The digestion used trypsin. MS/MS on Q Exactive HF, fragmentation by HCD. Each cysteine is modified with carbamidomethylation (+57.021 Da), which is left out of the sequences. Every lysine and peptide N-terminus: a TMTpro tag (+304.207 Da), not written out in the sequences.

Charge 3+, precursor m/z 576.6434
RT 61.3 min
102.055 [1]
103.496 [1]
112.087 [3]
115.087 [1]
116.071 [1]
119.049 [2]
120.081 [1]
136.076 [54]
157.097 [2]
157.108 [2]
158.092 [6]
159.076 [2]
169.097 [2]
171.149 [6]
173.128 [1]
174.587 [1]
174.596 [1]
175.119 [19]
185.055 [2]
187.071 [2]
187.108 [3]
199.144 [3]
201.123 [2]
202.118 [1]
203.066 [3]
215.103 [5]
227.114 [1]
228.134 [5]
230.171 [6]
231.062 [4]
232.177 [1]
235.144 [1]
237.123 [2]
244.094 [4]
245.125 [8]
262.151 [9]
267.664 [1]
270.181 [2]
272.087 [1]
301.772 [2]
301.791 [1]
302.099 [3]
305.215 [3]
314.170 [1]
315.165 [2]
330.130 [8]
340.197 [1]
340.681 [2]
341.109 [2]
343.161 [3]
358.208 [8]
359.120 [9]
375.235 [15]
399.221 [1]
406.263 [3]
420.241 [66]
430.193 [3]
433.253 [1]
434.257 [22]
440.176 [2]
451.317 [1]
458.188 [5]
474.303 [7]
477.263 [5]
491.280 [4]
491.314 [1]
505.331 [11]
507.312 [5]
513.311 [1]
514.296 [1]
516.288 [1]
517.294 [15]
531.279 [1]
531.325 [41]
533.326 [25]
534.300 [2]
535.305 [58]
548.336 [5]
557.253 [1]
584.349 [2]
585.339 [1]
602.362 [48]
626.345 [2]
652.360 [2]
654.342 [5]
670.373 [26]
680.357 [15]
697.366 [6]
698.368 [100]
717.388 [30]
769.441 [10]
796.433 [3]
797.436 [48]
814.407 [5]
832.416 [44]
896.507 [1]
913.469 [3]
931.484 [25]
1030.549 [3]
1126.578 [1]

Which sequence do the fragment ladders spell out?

The precursor ion at m/z 576.6434 carries charge 3+, so its neutral mass is 1726.908 Da.

y series (read from the C-terminus; start 19.018, water plus a proton):
y1 175.119: +156.101 = R
y2 262.151: +87.032 = S
y3 375.235: +113.084 = L/I
y4 474.303: +99.068 = V
y5 531.325: +57.022 = G
y6 602.362: +71.037 = A
y7 717.388: +115.026 = D
y8 832.416: +115.028 = D
y9 931.484: +99.068 = V
y10 1030.549: +99.065 = V
Last y ion to MH+: 697.37 = residues not identified by this step

b series, N-terminal residue first, counted from a proton (1.007):
b1 434.257: +433.250 = E with the terminal +304.21
b2 535.305: +101.048 = T
b3 698.368: +163.063 = Y
b4 797.436: +99.068 = V
b5 896.507: +99.071 = V

This spectrum was matched to ETYVVDDAGVLSR, which has a computed mass of 1726.906 Da. Caveat: nothing in these steps tells L from I.

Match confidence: 99%
Ions assigned: y1 = 175.119 | y2 = 262.151 | y3 = 375.235 | y4 = 474.303 | y5 = 531.325 | y6 = 602.362 | y7 = 717.388 | y8 = 832.416 | y9 = 931.484 | y10 = 1030.549 | b1 = 434.257 | b2 = 535.305 | b3 = 698.368 | b4 = 797.436 | b5 = 896.507 | y1-H2O = 157.108 | y1-NH3 = 158.092 | y2-NH3 = 245.125 | y3-NH3 = 358.208 | y5-H2O = 513.311 | y5-NH3 = 514.296 | y6-H2O = 584.349 | y6-NH3 = 585.339 | y8-H2O = 814.407 | y9-H2O = 913.469 | b2-H2O = 517.294 | b3-H2O = 680.357 | a1 = 406.263 | a2 = 507.312 | a3 = 670.373 | a4 = 769.441 | internal GV = 157.097 | internal DA-CO = 159.076 | internal VV-CO = 171.149 | internal LS-CO = 173.128 | internal DA = 187.071 | internal VD-CO = 187.108 | internal VV = 199.144 | internal LS = 201.123 | internal DD-CO = 203.066 | internal VD = 215.103 | internal AGV = 228.134 | internal DD = 231.062 | internal DAG = 244.094 | internal GVL = 270.181 | internal DDA = 302.099 | internal VVD = 314.170 | internal VDD = 330.130 | internal DAGV = 343.161 | internal DDAG = 359.120 | imm(E) = 102.055 | imm(R-NH3) = 112.087 | imm(Y) = 136.076 | cleaved tag = 305.215